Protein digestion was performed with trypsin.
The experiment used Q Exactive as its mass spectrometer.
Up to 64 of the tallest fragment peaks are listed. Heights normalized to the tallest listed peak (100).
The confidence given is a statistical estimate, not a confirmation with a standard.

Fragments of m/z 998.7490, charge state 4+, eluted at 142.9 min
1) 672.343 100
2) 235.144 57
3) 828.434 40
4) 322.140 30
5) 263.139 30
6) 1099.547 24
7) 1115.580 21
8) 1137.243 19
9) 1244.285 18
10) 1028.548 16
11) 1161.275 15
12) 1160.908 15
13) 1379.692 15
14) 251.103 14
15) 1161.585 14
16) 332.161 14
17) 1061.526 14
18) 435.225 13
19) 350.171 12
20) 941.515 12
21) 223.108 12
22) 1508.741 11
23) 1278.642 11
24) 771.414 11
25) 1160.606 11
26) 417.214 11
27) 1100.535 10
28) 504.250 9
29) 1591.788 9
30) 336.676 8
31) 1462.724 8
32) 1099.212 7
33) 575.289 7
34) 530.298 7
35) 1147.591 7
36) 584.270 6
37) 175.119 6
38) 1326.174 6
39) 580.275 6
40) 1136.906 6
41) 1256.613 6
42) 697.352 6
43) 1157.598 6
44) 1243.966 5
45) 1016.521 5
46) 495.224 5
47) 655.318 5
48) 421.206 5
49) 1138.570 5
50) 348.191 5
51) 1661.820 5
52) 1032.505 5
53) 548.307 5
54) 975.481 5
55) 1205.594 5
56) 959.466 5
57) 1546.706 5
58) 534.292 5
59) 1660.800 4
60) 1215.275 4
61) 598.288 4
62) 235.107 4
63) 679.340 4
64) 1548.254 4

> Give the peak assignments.
- 175.12: y1 +R
- 504.25: y5
- 575.29: y6 +A
- 672.34: y7 +P
- 336.68: y7^2
- 771.41: y8 +V
- 828.43: y9 +G
- 941.52: y10 +L
- 1028.55: y11 +S
- 1115.58: y12 +S
- 1278.64: y13 +Y
- 1379.69: y14 +T
- 1508.74: y15 +E
- 1548.25: y30^2
- 1032.51: y30^3
- 1591.79: y31^2 +S
- 1061.53: y31^3
- 1099.21: y32^3 +L
- 1136.91: y33^3 +L
- 1243.97: y36^3 +SYA
- 263.14: b2 +YV
- 350.17: b3 +S
- 584.27: b5 +YA
- 697.35: b6 +L
- 655.32: y7-NH3
- 1138.57: y22-NH3^2
- 332.16: b3-H2O
- 495.22: b4-H2O
- 679.34: b6-H2O
- 235.14: a2
- 223.11: int. SY-CO
- 235.11: int. YA
- 251.10: int. SY
- 322.14: int. SYA
- 348.19: int. YAL
- 421.21: int. VSYA
- 435.23: int. SYAL
- 1099.55: y32^3+i
- 1137.24: y33^3+i

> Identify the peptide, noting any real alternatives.
YVSYALLSGDSSVLEDRCLNGLKETYSSLGVPASGNAR
Chance of being right: 0.99
Close rivals: -

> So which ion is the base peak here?
The ion observed at m/z 672.343 is y7. It represents the last 7 residues (PASGNAR), charge 1+.

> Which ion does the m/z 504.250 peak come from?
m/z 504.250: y5, the last 5 residues (SGNAR), charge 1+.

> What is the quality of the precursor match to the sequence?
With a calculated m/z of 998.7481, the error comes to +0.9 ppm.